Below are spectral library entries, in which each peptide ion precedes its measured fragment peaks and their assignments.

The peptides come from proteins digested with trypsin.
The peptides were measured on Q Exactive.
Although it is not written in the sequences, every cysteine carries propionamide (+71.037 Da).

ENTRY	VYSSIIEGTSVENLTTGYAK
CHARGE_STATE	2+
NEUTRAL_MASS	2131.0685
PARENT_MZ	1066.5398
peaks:
101.071: 5% / 110.072: 9% /
120.081: 9% / 129.103: 9% (y1-H2O) /
136.076: 16% (Imm-Y) / 147.113: 9% (y1) /
159.092: 6% / 175.120: 24% /
185.093: 9% / 187.108: 16% /
201.124: 7% (y2-NH3) / 203.103: 6% /
215.103: 12% / 215.140: 6% /
227.103: 6% / 229.119: 6% /
231.098: 6% / 235.144: 9% (a2) /
243.135: 6% / 263.139: 13% (b2) /
270.145: 10% / 274.105: 9% /
298.140: 9% / 304.162: 10% /
316.152: 9% / 350.172: 6% (b3) /
357.142: 7% / 375.151: 15% (internal EGTS) /
399.188: 10% / 401.182: 7% /
417.248: 23% / 419.192: 11% (b4-H2O) /
433.210: 8% / 522.294: 7% (a5) /
530.337: 8% / 532.281: 9% (b5-H2O) /
539.288: 8% (y5) / 550.289: 6% (b5) /
625.323: 6% / 640.336: 11% (y6) /
672.290: 9% / 690.295: 9% /
740.472: 15% / 785.376: 7% /
803.387: 7% / 827.501: 38% /
867.470: 8% (y8) / 901.442: 11% /
914.456: 6% / 996.501: 12% (y9) /
1012.567: 5% / 1039.581: 100% /
1048.526: 5% / 1095.573: 7% (y10) /
1154.608: 31% / 1182.595: 11% (y11) /
1322.659: 8% (y13-H2O) / 1328.655: 44% /
1340.674: 21% (y13) / 1441.739: 14% /
1469.718: 18% (y14) / 1542.780: 10% /
1582.798: 15% (y15) / 1714.823: 7%
END
Estimated probability: 0.99

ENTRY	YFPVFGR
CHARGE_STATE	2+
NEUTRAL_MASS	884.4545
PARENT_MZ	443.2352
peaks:
103.055: 2% / 110.072: 5% /
112.087: 3% (Imm-R-NH3) / 115.087: 3% /
116.071: 2% / 119.049: 2% /
120.081: 61% (Imm-F) / 129.103: 5% /
130.087: 3% / 136.076: 88% (Imm-Y) /
141.066: 5% / 143.118: 2% /
147.113: 4% / 156.077: 6% /
157.133: 2% / 158.093: 5% (y1-NH3) /
159.077: 3% / 159.093: 2% /
169.134: 32% (internal PV-CO) / 173.129: 2% /
175.119: 14% (y1) / 183.149: 4% /
185.165: 5% / 187.071: 2% /
197.129: 15% (internal PV) / 199.180: 2% /
201.124: 2% / 205.098: 2% (internal FG) /
211.144: 4% / 213.100: 3% /
215.114: 4% (y2-NH3) / 217.134: 3% (internal FP-CO) /
232.141: 4% (y2) / 238.123: 3% /
245.130: 2% (internal FP) / 249.161: 2% /
262.120: 2% / 274.119: 2% /
283.144: 47% (a2) / 288.169: 23% (y5++) /
294.181: 4% / 300.130: 5% /
311.138: 3% (b2) / 344.201: 3% /
345.157: 2% / 362.183: 10% (y3-NH3) /
379.209: 44% (y3) / 413.214: 4% /
418.246: 1% / 472.289: 2% /
478.278: 31% (y4) / 494.302: 2% /
515.296: 2% / 526.299: 3% /
527.309: 2% / 557.322: 2% /
558.307: 6% (y5-NH3) / 575.331: 100% (y5) /
639.383: 2% / 671.339: 2% /
698.386: 2% / 716.410: 2% /
722.398: 3% (y6) / 813.423: 2%
END
Estimated probability: 0.99

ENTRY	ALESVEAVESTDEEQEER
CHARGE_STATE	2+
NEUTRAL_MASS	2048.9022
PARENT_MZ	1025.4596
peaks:
157.134: 32% (a2) / 159.113: 7% (internal SV-CO) /
175.119: 22% (y1) / 185.129: 47% (b2) /
187.108: 9% (internal SV) / 199.072: 9% (internal ES-H2O) /
201.088: 7% (internal EA) / 217.082: 7% (internal ES) /
229.118: 7% (internal VE) / 240.134: 7% /
243.134: 9% (internal LE) / 298.140: 16% (internal ESV-H2O) /
300.157: 13% (internal VEA) / 304.162: 15% (y2) /
312.155: 7% / 314.171: 19% (b3) /
316.150: 12% (internal ESV) / 353.221: 9% /
368.219: 6% / 369.178: 22% /
383.193: 34% (b4-H2O) / 385.207: 4% /
387.188: 16% (internal SVEA) / 401.202: 14% (b4) /
433.207: 7% (y3) / 440.212: 11% /
454.270: 9% / 455.252: 4% /
458.220: 5% / 468.246: 6% /
472.279: 10% (a5) / 482.263: 22% (b5-H2O) /
484.275: 4% / 498.221: 10% /
500.276: 7% (b5) / 516.232: 7% /
539.281: 4% / 553.302: 7% /
561.265: 16% (y4) / 569.249: 5% /
571.306: 4% / 587.264: 5% /
611.299: 10% (b6-H2O) / 629.313: 9% (b6) /
682.343: 12% (b7-H2O) / 690.304: 14% (y5) /
700.353: 13% (b7) / 781.411: 5% (b8-H2O) /
799.421: 5% (b8) / 819.348: 29% (y6) /
934.373: 17% (y7) / 1008.477: 5% /
1035.424: 26% (y8) / 1104.445: 4% (y9-H2O) /
1122.455: 72% (y9) / 1179.599: 5% /
1233.485: 16% (y10-H2O) / 1251.500: 100% (y10) /
1350.567: 58% (y11) / 1421.604: 56% (y12) /
1532.644: 11% (y13-H2O) / 1550.649: 54% (y13) /
1649.707: 9% (y14) / 1736.741: 8% (y15)
END
Estimated probability: 0.99

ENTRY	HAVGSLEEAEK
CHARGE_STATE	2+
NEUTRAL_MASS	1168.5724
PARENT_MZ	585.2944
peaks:
101.072: 4% / 102.056: 12% (Imm-E) /
110.072: 100% (Imm-H) / 129.103: 25% (y1-H2O) /
130.087: 16% (y1-NH3) / 136.075: 6% /
136.086: 5% / 138.066: 6% /
143.118: 4% (internal AV-CO) / 145.096: 3% /
147.113: 25% (y1) / 157.097: 7% (internal VG) /
164.082: 5% / 171.112: 3% (internal AV) /
173.129: 4% (internal SL-CO) / 175.120: 10% /
181.109: 45% (a2) / 200.102: 3% /
201.087: 4% (internal EA) / 201.124: 4% (internal SL) /
205.101: 6% / 209.104: 81% (b2) /
212.102: 3% / 233.094: 3% /
240.132: 7% / 241.130: 4% /
247.111: 14% / 258.145: 14% (y2-H2O) /
259.093: 4% (internal EE) / 261.156: 4% /
276.155: 8% (y2) / 290.162: 21% (b3-H2O) /
308.173: 13% (b3) / 330.129: 4% (internal EEA) /
347.193: 15% (y3) / 452.223: 5% (b5) /
458.224: 6% (y4-H2O) / 476.237: 14% (y4) /
477.233: 3% / 503.260: 3% /
547.306: 4% / 565.314: 8% (b6) /
568.246: 6% / 576.286: 7% (p-H2O++) /
587.268: 4% (y5-H2O) / 605.282: 6% (y5) /
640.322: 5% / 641.319: 5% /
686.327: 4% / 694.355: 12% (b7) /
718.363: 4% (y6) / 803.389: 4% /
805.387: 11% / 806.380: 4% /
823.396: 11% (b8) / 862.418: 23% (y8) /
866.414: 3% / 894.432: 9% (b9) /
910.412: 6% / 936.409: 3% /
961.485: 38% (y9) / 1023.476: 5% (b10) /
1032.523: 25% (y10) / 1034.506: 3%
END
Estimated probability: 0.99